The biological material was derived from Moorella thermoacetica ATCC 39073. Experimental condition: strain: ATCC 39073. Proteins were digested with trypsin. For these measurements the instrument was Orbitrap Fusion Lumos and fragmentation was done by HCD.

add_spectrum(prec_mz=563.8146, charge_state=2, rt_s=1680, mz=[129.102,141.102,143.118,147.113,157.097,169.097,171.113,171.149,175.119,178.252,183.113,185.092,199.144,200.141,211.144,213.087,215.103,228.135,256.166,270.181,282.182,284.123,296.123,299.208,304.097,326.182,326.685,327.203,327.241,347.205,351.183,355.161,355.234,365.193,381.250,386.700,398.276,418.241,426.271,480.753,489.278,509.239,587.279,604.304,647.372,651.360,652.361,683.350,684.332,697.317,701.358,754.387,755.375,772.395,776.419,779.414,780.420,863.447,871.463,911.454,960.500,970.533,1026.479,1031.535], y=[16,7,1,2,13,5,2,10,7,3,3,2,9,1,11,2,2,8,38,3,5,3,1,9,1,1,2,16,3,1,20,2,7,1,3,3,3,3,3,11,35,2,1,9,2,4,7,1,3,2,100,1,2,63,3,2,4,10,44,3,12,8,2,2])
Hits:
* GVVVAPDAATAR, 99%
Modified residues: none
Calculated monoisotopic mass: 1125.6142 Da
Matched intensity: 77%
Cleavages seen: 9 of 11
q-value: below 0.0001
Neutral mass: 1125.615 Da
Residues the ladder does not order: G1-V2, T10-A11
Assigned peaks:
mz,ion
129.102,a2
141.102,int AP-CO
143.118,int VA-CO
157.097,b2
169.097,int AP
171.113,int VA
171.149,int VV-CO
175.119,y1
185.092,int PD-CO
199.144,int VV
213.087,int PD
256.166,b3
270.181,int VVA
284.123,int APD
327.241,a4
347.205,y3
351.183,y7(2+)
355.161,int APDA
355.234,b4
386.700,y8(2+)
398.276,a5
418.241,y4
426.271,b5
489.278,y5
587.279,y6-NH3
604.304,y6
683.350,y7-H2O
684.332,y7-NH3
701.358,y7
754.387,y8-H2O
755.375,y8-NH3
772.395,y8
780.420,b9
871.463,y9
970.533,y10